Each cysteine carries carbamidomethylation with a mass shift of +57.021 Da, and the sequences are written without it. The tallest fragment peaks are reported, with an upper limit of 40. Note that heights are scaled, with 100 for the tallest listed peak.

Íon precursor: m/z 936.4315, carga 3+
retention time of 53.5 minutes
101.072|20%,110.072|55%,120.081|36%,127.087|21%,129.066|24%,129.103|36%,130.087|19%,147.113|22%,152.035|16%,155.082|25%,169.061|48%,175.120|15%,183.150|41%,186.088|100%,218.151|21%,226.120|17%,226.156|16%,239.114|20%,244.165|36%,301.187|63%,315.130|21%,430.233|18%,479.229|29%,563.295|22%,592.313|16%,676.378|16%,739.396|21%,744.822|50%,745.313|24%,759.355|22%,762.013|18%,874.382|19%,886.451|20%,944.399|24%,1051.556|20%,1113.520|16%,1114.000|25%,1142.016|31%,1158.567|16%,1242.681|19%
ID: GQEPLGPGALHFDLRDDDDAEEEGPK, probability 90%
Chemical formula: C119H179N33O46 | Mass error: +1.6 ppm | Protein match: Ribosome quality control complex subunit TCF25 (TCF25, Q9BQ70) | Position in protein: 15-40 | Organism: Homo sapiens | Observed mass: 2806.273 Da | Residues the ladder does not order: G1-Q2, P4-L5, G6-L10, H11-D13, L14-D18, A20-E22
Ion assignments: [(101.072, "immonium Q"), (110.072, "immonium H"), (120.081, "immonium F"), (127.087, "GP-CO internal"), (129.066, "GA internal"), (129.103, "y1-H2O"), (130.087, "y1-NH3"), (147.113, "y1"), (155.082, "GP internal"), (169.061, "b2-NH3"), (186.088, "b2"), (226.120, "PGA internal"), (226.156, "y2-H2O"), (244.165, "y2"), (301.187, "y3"), (315.130, "b3"), (430.233, "y4"), (744.822, "y13^2"), (759.355, "y7"), (874.382, "y8"), (944.399, "y16^2"), (1142.016, "y21^2")]

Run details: Species sampled: Homo sapiens. Recorded for this sample: strain: HCT116; material: cultured cells; extract: cytoplasmic fraction; treatment: untreated; method: shotgun LC-MS/MS, Q Exactive. Proteins were subjected to digestion with trypsin. Fragmentation method: HCD.